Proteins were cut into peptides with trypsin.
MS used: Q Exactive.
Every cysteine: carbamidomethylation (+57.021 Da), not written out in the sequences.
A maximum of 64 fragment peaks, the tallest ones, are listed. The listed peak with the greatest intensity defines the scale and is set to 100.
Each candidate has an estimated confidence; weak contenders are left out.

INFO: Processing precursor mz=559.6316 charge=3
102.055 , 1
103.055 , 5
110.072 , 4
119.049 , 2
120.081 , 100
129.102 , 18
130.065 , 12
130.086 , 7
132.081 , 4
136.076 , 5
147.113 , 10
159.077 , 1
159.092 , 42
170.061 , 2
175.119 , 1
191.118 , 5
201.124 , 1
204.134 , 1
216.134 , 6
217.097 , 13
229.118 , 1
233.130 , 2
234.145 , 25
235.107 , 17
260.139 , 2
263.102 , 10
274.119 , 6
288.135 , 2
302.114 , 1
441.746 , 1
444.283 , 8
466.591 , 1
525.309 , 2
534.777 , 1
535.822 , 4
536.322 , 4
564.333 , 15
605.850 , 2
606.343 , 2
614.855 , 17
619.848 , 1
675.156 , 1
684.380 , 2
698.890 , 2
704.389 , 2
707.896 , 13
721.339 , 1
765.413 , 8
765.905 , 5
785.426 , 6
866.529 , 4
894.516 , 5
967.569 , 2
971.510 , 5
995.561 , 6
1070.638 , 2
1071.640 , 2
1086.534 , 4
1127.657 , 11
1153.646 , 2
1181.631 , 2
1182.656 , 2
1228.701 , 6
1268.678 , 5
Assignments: y1 (147.113) | y2 (234.145) | y4 (444.283) | y9 (1070.638) | y9++ (535.822) | y10 (1127.657) | y10++ (564.333) | y11 (1228.701) | y11++ (614.855) | y12++ (707.896) | y13++ (765.413) | b2 (263.102) | y1-H2O (129.102) | y1-NH3 (130.086) | y2-H2O (216.134) | y11-H2O++ (605.850) | y11-NH3++ (606.343) | y12-H2O++ (698.890) | a2 (235.107) | int TG (159.077) | int IS (201.124) | int WT-CO (260.139) | int DW-CO (274.119) | int WT (288.135) | int DW (302.114) | imm(F) (120.081) | imm(Y) (136.076) | imm(W) (159.092) | y9++ isotope (536.322) | y9 isotope (1071.640)
Putative peptide: FDWTGPLRPYPISK, firm
Modifications: none
Elemental formula: C81H117N19O20
Error: +0.4 ppm
Bond coverage: 8 of 13
Neutral mass: 1675.873 Da